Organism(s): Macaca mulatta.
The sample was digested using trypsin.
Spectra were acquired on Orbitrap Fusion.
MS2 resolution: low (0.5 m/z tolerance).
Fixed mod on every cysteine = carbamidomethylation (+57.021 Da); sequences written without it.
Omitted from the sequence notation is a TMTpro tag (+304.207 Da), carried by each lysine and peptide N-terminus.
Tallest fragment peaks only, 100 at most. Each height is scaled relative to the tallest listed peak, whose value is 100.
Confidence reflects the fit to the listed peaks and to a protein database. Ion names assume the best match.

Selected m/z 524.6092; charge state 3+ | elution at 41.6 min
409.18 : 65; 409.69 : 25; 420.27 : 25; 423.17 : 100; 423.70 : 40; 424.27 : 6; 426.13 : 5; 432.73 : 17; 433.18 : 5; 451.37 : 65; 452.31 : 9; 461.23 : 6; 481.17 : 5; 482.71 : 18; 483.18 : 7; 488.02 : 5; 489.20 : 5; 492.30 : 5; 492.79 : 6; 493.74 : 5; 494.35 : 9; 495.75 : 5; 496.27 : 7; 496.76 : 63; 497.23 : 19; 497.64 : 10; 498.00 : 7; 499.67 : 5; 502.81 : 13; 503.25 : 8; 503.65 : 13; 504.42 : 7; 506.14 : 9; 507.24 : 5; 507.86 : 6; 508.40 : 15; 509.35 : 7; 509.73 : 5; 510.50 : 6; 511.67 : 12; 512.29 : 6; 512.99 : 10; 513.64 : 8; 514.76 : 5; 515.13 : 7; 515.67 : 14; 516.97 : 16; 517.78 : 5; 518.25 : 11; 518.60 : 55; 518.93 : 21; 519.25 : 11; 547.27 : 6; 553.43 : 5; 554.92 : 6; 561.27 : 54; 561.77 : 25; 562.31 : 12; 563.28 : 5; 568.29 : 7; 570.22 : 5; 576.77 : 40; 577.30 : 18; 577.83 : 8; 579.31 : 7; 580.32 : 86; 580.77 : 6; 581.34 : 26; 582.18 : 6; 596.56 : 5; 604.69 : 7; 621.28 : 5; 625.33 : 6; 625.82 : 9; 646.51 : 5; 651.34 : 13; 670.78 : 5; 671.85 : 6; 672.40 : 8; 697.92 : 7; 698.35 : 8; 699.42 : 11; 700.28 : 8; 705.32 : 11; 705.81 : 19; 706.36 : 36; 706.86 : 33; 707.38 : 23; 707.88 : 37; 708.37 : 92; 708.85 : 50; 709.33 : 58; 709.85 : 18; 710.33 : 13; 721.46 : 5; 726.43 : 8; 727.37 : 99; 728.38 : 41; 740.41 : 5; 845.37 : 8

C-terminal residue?
Lysine (K).

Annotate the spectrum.
b1 (420.27), b5^2 (423.17), y4^2 (432.73), y1 (451.37), y1 iso1 (452.31), y6^2 or b6^2 (496.76), parent-H2O^3 (518.60), b7^2 (561.27), y7^2 (576.77), b2 or y2 (580.32), b3 (651.34), b4 (708.37), y3 (727.37), y3 iso1 (728.38), b5 (845.37)

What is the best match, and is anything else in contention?
DCAGHFEK
How sure: 99%
Lower-ranked matches: nothing close

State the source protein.
Sulfhydryl oxidase (QSOX1, H9YYW9), residues 451 to 458; the same sequence is also encoded elsewhere (other genes: 1).

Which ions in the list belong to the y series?
y1, y3, y4 and y7.

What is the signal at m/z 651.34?
m/z: 651.34 | Ion: b3 | Description: the first 3 residues (DCA), charge 1+